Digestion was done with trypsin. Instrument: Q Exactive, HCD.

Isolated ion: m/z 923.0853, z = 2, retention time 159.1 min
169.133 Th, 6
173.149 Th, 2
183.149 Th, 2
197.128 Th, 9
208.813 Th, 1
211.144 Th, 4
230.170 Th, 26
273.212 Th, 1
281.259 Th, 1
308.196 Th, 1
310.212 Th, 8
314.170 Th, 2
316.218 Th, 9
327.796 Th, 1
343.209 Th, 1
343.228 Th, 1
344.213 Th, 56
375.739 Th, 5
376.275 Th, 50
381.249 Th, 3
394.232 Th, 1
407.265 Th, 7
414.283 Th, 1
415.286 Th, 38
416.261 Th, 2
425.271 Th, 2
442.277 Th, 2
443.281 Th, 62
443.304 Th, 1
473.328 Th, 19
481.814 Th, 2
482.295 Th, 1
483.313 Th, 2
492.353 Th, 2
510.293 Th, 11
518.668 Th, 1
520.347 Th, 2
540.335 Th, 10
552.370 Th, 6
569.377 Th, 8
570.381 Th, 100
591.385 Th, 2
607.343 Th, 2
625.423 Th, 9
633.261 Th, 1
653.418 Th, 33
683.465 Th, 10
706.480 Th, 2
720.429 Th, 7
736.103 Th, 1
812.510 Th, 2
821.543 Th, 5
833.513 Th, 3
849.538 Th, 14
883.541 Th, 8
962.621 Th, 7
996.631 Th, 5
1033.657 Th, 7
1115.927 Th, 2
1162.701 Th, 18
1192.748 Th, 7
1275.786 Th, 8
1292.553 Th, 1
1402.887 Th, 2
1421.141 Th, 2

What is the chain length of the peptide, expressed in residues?
13 amino acid residues.

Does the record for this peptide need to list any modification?
Yes: a TMT 6/10/11-plex tag on the N-terminus and a TMT 6/10/11-plex tag on K13.

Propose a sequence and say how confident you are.
[+229.1629]-NVPLPVIAELPPK[+229.1629]
Probability: 0.99

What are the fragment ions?
169.13 is internal VP-CO; 183.15 is internal PL-CO; 197.13 is internal VP; 211.14 is internal PL; 230.17 is whole tag; 308.20 is internal PLP; 310.21 is internal VPL; 314.17 is internal IAE; 316.22 is a1; 344.21 is b1; 376.28 is y1; 381.25 is internal PVIA; 407.27 is internal VPLP; 415.29 is a2; 425.27 is b2-H2O; 442.28 is y6++; 443.28 is b2; 473.33 is y2; 510.29 is internal PVIAE; 520.35 is internal PLPVI; 540.34 is b3; 552.37 is y3-H2O; 570.38 is y3; 591.39 is internal PLPVIA; 625.42 is a4; 653.42 is b4; 683.47 is y4; 812.51 is y5; 821.54 is a6; 849.54 is b6; 883.54 is y6; 962.62 is b7; 996.63 is y7; 1033.66 is b8; 1162.70 is b9; 1192.75 is y9; 1275.79 is b10; 1402.89 is y11

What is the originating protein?
Immunoglobulin heavy constant mu (IGHM, P01871), residues 100 to 112; number of other genes with the same peptide: 1.

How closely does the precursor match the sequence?
The error is +1.1 ppm, given a calculated m/z of 923.0843.